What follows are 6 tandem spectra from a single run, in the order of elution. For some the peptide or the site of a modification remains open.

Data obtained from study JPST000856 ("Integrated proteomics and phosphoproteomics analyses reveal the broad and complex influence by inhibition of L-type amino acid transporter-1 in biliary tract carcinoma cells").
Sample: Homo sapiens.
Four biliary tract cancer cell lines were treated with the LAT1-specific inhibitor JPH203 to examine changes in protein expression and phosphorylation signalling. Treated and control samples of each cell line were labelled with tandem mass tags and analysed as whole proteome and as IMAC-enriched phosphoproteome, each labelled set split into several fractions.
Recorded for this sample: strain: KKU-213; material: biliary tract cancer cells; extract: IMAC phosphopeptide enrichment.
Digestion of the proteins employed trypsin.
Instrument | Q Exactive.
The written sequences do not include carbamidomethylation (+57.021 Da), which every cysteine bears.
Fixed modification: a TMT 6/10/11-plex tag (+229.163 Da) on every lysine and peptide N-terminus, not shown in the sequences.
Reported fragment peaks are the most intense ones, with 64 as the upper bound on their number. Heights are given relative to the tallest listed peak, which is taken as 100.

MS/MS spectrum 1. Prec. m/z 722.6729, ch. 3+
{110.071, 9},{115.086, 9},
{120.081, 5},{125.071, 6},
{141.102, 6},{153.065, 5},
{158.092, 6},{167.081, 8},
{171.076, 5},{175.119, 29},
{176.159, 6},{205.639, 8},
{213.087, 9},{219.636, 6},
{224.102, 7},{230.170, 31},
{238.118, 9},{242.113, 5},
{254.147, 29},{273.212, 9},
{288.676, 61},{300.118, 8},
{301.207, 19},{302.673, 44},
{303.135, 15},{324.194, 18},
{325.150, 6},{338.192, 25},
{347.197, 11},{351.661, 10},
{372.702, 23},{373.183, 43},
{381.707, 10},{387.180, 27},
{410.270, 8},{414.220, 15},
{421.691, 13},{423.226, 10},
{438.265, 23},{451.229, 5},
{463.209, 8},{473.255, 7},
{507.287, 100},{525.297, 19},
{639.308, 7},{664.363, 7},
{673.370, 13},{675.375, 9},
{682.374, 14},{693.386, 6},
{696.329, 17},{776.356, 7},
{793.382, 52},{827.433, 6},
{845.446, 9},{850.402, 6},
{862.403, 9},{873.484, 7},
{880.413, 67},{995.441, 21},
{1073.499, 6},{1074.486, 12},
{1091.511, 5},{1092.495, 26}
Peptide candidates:
1) AHS[Phospho]PASTLPNSPGSTFER selected as M+1 (prob. 0.55)
2) AHSPAS[Phospho]TLPN[Deamidated]SPGSTFER (prob. 0.45)
Neutral mass: 2164.997 Da (M+1 peak)
Peaks accounted for for the leading candidate:
imm H 110.071
imm F 120.081
y1-NH3 158.092
y1 175.119
b2²⁺ 219.636
int. SPG-H2O 224.102
cleaved tag 230.170
int. SPG 242.113
b3-H3PO4²⁺ 254.147
a1 273.212
b1 301.207
b4-H3PO4²⁺ 302.673
b3²⁺ 303.135
b5-H3PO4²⁺ 338.192
b4²⁺ 351.661
b6-H3PO4²⁺ 381.707
b5²⁺ 387.180
a2 410.270
b6-H2O²⁺ 421.691
b2 438.265
y3 451.229
b3-H3PO4 507.287
y5 639.308
b5-H3PO4 675.375
y6 696.329
y7-NH3 776.356
y7 793.382
y8-H2O 862.403
y8 880.413
y10-H2O 1073.499
y10-NH3 1074.486
y10 1091.511

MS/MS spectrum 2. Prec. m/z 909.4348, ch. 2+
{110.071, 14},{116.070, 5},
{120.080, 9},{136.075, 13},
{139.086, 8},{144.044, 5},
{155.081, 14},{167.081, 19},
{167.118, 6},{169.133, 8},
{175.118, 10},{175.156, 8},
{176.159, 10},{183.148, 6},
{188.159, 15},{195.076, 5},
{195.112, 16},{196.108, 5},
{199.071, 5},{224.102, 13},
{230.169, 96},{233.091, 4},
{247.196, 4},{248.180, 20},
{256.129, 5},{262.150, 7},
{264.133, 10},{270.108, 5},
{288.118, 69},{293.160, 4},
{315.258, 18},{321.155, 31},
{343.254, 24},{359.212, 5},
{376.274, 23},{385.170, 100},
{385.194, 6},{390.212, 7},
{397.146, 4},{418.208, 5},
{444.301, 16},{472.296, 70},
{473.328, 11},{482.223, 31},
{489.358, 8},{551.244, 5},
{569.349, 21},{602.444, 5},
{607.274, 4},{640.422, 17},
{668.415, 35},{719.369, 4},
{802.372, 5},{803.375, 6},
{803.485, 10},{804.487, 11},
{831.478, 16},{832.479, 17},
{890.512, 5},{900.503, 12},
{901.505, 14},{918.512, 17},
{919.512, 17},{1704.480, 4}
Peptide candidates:
1) LEPVYSPPGS[Phospho]PPPGD (prob. 0.99)
Elemental formula: C77[13C]4H122N16[15N]O28P
Error: +3.5 ppm
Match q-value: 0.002
Neutral mass: 1816.855 Da
Termini: one end was not made by the enzyme
Peaks accounted for:
imm Y 136.075
int. PG 155.081
int. PP-CO 167.118
int. PP 195.112
cleaved tag 230.169
y3-H2O 270.108
y3 288.118
a1 315.258
b1 343.254
y4 385.170
a2 444.301
b2 472.296
y5 482.223
y6-H3PO4 551.244
b3 569.349
a4 640.422
b4 668.415
y9-H3PO4 802.372
a5 803.485
b5 831.478
b5 13C 832.479
a6 890.512
b6-H2O 900.503
b6-H2O 13C 901.505
b6 918.512
b6 13C 919.512

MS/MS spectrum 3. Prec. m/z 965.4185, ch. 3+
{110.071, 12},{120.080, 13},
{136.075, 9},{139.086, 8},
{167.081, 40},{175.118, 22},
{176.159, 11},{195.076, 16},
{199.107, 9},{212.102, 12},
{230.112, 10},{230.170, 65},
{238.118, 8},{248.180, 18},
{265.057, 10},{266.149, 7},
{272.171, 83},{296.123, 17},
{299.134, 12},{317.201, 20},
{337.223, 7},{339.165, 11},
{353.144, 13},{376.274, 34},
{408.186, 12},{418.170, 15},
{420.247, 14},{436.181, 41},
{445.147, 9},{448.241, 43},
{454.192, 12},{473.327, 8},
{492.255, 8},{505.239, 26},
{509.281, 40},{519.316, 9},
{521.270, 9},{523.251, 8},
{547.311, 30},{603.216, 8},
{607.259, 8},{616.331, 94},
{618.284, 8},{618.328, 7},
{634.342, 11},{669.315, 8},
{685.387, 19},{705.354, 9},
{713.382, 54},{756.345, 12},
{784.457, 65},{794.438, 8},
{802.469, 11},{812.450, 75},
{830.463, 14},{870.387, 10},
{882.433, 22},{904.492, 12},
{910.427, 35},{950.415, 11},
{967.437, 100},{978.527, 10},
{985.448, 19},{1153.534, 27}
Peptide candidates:
1) SMVS[Phospho]PVPS[Phospho]PTGTISVPNSCPAS[Phospho]PR (prob. 0.70)
2) SMVS[Phospho]PVPSPTGT[Phospho]ISVPNSCPAS[Phospho]PR (prob. 0.10)
3) SMVS[Phospho]PVPSPT[Phospho]GTISVPNSCPAS[Phospho]PR (prob. 0.10)
Neutral mass: 2893.234 Da
Peaks accounted for for the leading candidate:
y1 175.118
int. PT 199.107
int. PN 212.102
cleaved tag 230.170
int. S[Phospho]P 265.057
y2 272.171
int. PNS 299.134
b1 317.201
a2 420.247
b2 448.241
y5-H3PO4 509.281
a3 519.316
b3 547.311
y5 607.259
b4-H3PO4 616.331
y6-H3PO4 669.315
b5-H3PO4 713.382
y7-H3PO4 756.345
b6-H3PO4 812.450
y8-H3PO4 870.387
a6 882.433
b6 910.427
y9-H3PO4 967.437
y11-H3PO4 1153.534

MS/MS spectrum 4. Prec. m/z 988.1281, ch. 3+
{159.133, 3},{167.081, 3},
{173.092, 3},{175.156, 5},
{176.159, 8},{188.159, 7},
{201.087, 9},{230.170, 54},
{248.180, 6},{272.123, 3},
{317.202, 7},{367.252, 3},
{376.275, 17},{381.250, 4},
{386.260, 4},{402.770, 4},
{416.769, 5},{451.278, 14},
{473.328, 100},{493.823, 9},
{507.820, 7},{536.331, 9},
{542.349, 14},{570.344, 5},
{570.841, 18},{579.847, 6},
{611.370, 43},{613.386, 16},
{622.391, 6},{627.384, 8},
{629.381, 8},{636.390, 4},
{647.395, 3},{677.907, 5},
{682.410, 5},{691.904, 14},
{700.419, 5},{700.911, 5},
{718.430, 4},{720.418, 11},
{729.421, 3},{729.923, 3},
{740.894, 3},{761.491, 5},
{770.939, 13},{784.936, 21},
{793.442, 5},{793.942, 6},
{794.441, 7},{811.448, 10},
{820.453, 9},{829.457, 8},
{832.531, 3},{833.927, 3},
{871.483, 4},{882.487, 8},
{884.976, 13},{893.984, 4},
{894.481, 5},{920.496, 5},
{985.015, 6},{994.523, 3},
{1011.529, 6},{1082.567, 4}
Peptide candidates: no confident match
Neutral mass: 2961.362 Da

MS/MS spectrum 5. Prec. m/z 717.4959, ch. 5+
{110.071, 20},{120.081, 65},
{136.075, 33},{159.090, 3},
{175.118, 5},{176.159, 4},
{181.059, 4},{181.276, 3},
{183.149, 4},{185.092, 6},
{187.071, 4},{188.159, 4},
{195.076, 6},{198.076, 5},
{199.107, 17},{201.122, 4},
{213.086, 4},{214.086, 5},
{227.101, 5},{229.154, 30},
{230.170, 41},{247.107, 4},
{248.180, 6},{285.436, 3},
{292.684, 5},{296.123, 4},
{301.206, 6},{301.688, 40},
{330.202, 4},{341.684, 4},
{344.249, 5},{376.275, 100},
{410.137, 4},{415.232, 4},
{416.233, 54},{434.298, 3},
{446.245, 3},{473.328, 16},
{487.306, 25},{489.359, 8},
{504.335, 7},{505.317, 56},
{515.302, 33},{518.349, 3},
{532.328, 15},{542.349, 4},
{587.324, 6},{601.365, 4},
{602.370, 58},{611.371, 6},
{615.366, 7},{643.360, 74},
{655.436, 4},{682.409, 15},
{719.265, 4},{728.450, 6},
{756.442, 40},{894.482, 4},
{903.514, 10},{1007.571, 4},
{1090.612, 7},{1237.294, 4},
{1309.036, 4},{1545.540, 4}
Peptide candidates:
1) ADVQLFM[Oxidation]DDDS[Phospho]YSHHS[Phospho]GLEY[Phospho]ADPEK (prob. 0.15)
2) ADVQLFM[Oxidation]DDDSYS[Phospho]HHS[Phospho]GLEY[Phospho]ADPEK (prob. 0.10)
3) ADVQLFM[Oxidation]DDDS[Phospho]YS[Phospho]HHSGLEY[Phospho]ADPEK (prob. 0.10)
4) ADVQLFM[Oxidation]DDDS[Phospho]YS[Phospho]HHS[Phospho]GLEYADPEK (prob. 0.10)
5) something else (prob. 0.55)
Neutral mass: 3582.443 Da
Peaks accounted for for the leading candidate:
imm H 110.071
imm F 120.081
imm Y 136.075
int. DP-CO 185.092
int. AD 187.071
int. PE-CO 199.107
int. DP 213.086
int. PE 227.101
cleaved tag 230.170
y3-H2O²⁺ 292.684
b1 301.206
y3²⁺ 301.688
y1 376.275
int. FM[Oxidation]D 410.137
b2 416.233
a3 487.306
y2 505.317
b3 515.302
y3 602.370
a4 615.366
b4 643.360
a5 728.450
b5 756.442
b6 903.514

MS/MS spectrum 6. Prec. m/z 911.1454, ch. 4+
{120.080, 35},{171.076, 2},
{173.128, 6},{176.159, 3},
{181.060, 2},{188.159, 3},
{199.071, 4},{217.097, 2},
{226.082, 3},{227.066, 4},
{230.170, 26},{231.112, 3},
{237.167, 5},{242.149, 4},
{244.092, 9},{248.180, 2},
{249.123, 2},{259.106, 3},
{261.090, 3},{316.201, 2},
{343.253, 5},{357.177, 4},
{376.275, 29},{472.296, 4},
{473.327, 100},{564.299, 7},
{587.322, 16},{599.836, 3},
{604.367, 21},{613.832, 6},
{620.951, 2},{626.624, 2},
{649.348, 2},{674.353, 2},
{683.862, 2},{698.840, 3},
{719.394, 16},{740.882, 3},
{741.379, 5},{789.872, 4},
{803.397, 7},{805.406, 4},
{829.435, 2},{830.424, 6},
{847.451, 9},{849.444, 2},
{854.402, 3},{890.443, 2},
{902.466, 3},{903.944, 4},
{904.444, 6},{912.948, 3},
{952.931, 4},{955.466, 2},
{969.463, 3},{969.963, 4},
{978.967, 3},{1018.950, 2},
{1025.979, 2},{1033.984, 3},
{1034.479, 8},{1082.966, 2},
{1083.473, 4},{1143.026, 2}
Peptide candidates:
1) LEDSEVRS[Phospho]VAS[Phospho]NQSEMEFS[Phospho]SLQDMPK (prob. 0.30)
2) LEDSEVRS[Phospho]VAS[Phospho]NQS[Phospho]EMEFSSLQDMPK (prob. 0.30)
3) LEDSEVRS[Phospho]VAS[Phospho]NQSEMEFSS[Phospho]LQDMPK (prob. 0.20)
4) LEDSEVRS[Phospho]VASNQS[Phospho]EMEFS[Phospho]SLQDMPK (prob. 0.05)
Neutral mass: 3640.552 Da
Peaks accounted for for the leading candidate:
imm F 120.080
cleaved tag 230.170
y2²⁺ 237.167
int. LQ 242.149
int. QD 244.092
int. EM 261.090
b1 343.253
int. LQD 357.177
y1 376.275
b2 472.296
y2 473.327
b8-H3PO4²⁺ 564.299
b3 587.322
y3 604.367
b9-H3PO4²⁺ 613.832
b10-H3PO4²⁺ 649.348
b4 674.353
y4 719.394
b12-H3PO4²⁺ 789.872
b5 803.397
y5-H2O 829.435
y5-NH3 830.424
y5 847.451
b6 902.466